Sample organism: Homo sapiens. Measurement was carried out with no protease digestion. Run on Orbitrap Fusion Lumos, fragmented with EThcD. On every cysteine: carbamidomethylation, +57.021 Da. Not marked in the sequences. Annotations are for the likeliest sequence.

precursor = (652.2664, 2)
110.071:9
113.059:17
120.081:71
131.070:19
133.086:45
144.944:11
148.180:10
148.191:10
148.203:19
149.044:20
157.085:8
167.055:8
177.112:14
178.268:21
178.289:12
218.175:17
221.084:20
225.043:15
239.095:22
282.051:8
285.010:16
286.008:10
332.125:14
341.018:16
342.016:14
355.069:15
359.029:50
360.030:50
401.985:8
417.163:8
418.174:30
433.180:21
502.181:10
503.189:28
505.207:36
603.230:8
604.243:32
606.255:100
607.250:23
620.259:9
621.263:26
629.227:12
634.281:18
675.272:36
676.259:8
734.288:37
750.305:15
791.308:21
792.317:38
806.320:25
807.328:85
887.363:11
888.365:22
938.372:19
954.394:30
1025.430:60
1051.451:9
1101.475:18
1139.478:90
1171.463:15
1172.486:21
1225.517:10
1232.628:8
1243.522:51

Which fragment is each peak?
H immonium (110.071), F immonium (120.081), b3-H2O (332.125), z3 (417.163), z3+H (418.174), y3 (433.180), y4-NH3 (503.189), z4+H (505.207), y5-NH3 (604.243), z5+H (606.255), y5 (621.263), z6 (734.288), y6 (750.305), z7 (791.308), z7+H (792.317), y7 (807.328), c8-H (887.363), c8 (888.365), z8 (938.372), y8 (954.394), c9 (1025.430), y9 (1101.475), c10 (1139.478), y10-NH3 (1171.463), z10 (1172.486)

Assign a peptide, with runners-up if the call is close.
DSFFGETSHNY
Est. probability: 99%
Next best: n/a

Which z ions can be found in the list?
z3, z6, z7, z8 and z10.

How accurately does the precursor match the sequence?
Since the calculated m/z is 652.2649, the error works out to +2.3 ppm.

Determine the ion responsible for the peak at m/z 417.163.
You are looking at z3 at m/z 417.163, which corresponds to the last 3 residues (HNY), charge 1+.

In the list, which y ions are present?
y3, y5, y6, y7, y8 and y9.